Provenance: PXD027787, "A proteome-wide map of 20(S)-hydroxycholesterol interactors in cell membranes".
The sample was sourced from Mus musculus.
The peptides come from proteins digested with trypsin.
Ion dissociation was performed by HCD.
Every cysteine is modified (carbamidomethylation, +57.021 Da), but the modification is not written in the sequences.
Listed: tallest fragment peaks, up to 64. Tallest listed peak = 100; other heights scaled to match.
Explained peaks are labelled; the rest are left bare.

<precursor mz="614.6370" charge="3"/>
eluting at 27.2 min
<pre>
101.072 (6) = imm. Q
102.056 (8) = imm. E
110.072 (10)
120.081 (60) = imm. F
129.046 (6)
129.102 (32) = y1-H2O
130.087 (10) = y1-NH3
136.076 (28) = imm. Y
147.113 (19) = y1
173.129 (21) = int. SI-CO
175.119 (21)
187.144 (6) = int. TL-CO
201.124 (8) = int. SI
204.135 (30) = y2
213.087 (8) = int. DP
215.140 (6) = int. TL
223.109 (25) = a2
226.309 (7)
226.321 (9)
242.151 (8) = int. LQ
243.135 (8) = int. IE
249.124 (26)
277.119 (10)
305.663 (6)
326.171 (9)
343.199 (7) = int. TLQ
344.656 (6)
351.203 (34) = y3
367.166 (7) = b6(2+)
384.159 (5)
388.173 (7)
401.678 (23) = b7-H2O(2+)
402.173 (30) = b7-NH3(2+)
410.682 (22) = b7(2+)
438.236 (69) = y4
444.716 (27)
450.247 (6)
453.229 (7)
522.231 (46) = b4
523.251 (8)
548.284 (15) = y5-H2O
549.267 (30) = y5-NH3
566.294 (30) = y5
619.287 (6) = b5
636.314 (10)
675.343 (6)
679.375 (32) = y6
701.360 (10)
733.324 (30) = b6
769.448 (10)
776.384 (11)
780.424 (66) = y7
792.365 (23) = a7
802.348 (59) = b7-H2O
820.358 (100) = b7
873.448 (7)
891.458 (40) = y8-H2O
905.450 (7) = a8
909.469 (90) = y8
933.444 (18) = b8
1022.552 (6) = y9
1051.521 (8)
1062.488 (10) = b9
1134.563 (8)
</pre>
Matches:
1. SYRDPNSIETLQSFGK	almost certain
PTMs: none | Bonds covered: 12 of 15 | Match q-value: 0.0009 | Organism: Mus musculus | Specificity: one end was not made by the enzyme